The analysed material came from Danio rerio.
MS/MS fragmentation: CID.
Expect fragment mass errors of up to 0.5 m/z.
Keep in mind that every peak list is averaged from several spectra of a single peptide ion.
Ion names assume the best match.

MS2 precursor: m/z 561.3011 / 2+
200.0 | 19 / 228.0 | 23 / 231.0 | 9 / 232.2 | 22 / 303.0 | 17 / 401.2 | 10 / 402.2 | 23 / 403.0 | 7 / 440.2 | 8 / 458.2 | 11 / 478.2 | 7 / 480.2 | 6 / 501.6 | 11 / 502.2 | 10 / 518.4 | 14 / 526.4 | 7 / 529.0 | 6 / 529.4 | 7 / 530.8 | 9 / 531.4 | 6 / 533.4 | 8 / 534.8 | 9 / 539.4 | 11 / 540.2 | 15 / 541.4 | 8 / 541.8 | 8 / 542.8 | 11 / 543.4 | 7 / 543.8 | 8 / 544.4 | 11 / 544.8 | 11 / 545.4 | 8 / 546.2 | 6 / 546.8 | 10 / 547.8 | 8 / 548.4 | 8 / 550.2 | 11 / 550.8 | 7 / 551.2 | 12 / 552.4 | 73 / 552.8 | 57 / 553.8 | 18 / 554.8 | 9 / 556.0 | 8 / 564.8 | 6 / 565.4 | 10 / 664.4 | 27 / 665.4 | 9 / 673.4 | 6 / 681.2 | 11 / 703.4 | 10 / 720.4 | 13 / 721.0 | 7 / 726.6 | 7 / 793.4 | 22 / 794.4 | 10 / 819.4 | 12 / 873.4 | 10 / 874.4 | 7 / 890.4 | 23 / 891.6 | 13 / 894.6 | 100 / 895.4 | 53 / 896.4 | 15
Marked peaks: b2+ = 228.0, y2+ = 232.2, y4+ = 402.2, b4-H2O+ = 440.2, b4+ = 458.2, b5-NH3+ = 540.2, y5-NH3+ = 548.4, precursor-H2O++ = 552.4, y5+ = 565.4, y6+ = 664.4, y6+ isotope = 665.4, b6-NH3+ = 703.4, b6+ = 720.4, y7+ = 793.4, y7+ isotope = 794.4, b7+ = 819.4, b8-NH3+ = 873.4, b8-NH3+ isotope = 874.4, b8+ = 890.4, b8+ isotope = 891.6, y8+ = 894.6, y8+ isotope = 895.4
Candidate: NITEVYVAGR (high)
Mods: none; Molecular formula: C49H80N14O16; Monoisotopic mass: 1120.5877 Da